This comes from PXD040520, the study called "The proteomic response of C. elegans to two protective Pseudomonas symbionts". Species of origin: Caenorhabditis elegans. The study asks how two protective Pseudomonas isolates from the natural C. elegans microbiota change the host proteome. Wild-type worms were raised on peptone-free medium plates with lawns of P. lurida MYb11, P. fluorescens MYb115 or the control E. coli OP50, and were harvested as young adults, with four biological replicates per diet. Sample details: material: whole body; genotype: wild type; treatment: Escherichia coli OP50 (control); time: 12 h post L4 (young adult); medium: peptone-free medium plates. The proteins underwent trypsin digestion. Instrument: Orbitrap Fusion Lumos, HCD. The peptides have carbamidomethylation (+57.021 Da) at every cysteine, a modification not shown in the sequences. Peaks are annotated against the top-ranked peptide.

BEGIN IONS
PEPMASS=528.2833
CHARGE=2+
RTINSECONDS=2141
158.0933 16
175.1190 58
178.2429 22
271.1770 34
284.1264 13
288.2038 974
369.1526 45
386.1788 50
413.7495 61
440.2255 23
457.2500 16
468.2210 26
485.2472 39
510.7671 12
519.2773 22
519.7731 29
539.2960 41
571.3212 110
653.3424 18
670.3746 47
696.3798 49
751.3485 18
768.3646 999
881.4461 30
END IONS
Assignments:
ion	m/z
y1+	175.1190
y2+	288.2038
y5+	571.3212
y7++	413.7495
b4+	386.1788
b5+	485.2472
b7+	653.3424
b8+	768.3646
b9+	881.4461
y1-NH3+	158.0933
y2-NH3+	271.1770
b4-NH3+	369.1526
b5-NH3+	468.2210
a5+	457.2500
prec-H2O++	519.2773
prec-NH3++	519.7731
int PAD	284.1264
Best hit: GGDRVPADLR (confidence 99%)
Elemental formula: C43H74N16O15; Matched intensity: 92%; Cleavages seen: 6 of 9; Observed mass: 1054.552 Da; Residues whose order the peaks leave open: G1-D3, P6-A7